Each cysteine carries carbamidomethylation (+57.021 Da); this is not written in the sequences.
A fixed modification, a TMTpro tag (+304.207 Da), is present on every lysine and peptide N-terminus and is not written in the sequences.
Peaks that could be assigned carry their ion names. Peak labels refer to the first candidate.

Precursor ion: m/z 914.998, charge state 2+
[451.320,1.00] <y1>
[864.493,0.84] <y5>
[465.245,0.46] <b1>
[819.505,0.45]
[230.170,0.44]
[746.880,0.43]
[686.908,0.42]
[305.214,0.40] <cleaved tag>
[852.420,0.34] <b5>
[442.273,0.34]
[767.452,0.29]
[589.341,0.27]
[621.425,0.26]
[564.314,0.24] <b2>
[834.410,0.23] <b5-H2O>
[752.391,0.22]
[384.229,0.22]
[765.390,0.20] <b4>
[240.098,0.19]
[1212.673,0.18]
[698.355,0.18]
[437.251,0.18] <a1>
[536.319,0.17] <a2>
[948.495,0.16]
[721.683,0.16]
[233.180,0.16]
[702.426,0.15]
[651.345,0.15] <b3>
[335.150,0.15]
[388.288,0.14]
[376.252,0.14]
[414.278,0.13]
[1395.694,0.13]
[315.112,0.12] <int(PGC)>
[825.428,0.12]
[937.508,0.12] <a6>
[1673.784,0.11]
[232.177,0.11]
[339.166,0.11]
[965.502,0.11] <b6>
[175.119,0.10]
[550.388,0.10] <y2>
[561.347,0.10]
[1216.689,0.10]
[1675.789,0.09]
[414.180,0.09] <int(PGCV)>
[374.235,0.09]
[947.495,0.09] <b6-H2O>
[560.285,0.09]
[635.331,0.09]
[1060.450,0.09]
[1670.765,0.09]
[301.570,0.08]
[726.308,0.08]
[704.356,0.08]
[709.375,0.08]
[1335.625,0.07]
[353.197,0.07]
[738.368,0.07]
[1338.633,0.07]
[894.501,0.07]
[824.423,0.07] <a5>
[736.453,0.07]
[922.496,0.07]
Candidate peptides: {"CVSNSIPGCVK": "confident, 99%"}
Theoretical neutral mass: 1827.9832 Da; Share of listed intensity explained: 40%; Bond coverage: 8 of 10; Species: Rattus norvegicus; Observed mass: 1827.981 Da; Residues whose order the peaks leave open: P7-C9

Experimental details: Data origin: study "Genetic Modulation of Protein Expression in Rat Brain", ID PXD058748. Sampled organism(s): Rattus norvegicus. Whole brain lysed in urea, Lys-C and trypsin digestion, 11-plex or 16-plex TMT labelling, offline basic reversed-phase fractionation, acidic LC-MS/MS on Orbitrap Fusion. Conditions of this sample: material: whole brain. Digestion: trypsin. The fragmentation method was HCD, and the measurements were made on Orbitrap Fusion.